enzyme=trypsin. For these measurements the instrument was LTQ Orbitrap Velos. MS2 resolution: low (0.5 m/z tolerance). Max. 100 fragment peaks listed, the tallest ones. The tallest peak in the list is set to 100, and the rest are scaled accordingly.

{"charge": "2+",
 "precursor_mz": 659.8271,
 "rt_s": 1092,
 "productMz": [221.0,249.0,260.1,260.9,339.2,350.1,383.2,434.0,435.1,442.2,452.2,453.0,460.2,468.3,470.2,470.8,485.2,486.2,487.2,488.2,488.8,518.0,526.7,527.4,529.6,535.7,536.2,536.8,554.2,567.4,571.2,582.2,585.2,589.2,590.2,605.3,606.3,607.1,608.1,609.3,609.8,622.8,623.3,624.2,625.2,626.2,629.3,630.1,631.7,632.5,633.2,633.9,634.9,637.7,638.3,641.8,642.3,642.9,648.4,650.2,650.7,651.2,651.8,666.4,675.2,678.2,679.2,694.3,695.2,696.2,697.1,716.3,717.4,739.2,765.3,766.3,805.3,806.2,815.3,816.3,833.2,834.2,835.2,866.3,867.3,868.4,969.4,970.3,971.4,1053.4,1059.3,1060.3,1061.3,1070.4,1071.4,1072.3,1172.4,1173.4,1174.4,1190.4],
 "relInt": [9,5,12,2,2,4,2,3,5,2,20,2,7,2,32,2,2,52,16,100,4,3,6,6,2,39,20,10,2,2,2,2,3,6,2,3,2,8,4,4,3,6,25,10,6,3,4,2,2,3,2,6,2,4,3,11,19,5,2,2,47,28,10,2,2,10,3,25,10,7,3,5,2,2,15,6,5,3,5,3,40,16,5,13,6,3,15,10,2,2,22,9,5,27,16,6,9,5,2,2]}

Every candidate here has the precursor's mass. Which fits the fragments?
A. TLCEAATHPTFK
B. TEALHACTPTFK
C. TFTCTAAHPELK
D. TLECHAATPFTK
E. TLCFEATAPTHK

C
Matches among the b and y ions: 5 for A, 5 for B, 22 for C, 5 for D and 3 for E.

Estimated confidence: very high, 99%
What each peak is: a2 at 221.0 | b2 at 249.0 | y2 at 260.1 | b3 at 350.1 | y7²⁺ at 383.2 | b4-H2O at 435.1 | y9²⁺ at 485.2 | y4 at 486.2 | y4 isotope at 487.2 | y10²⁺ at 535.7 | y5-H2O at 605.3 | b6-H2O at 607.1 | b6-H2O isotope at 608.1 | y5 at 623.3 | y5 isotope at 624.2 | b6 at 625.2 | b6 isotope at 626.2 | prec-H2O²⁺ at 650.7 | b7-H2O at 678.2 | b7-H2O isotope at 679.2 | y6 at 694.3 | y6 isotope at 695.2 | b7 at 696.2 | b7 isotope at 697.1 | y7 at 765.3 | y7 isotope at 766.3 | a8 at 805.3 | b8-H2O at 815.3 | b8-H2O isotope at 816.3 | b8 at 833.2 | b8 isotope at 834.2 | y8 at 866.3 | y8 isotope at 867.3 | y9 at 969.4 | y9 isotope at 970.3 | b10 at 1059.3 | b10 isotope at 1060.3 | y10 at 1070.4 | y10 isotope at 1071.4 | b11 at 1172.4 | b11 isotope at 1173.4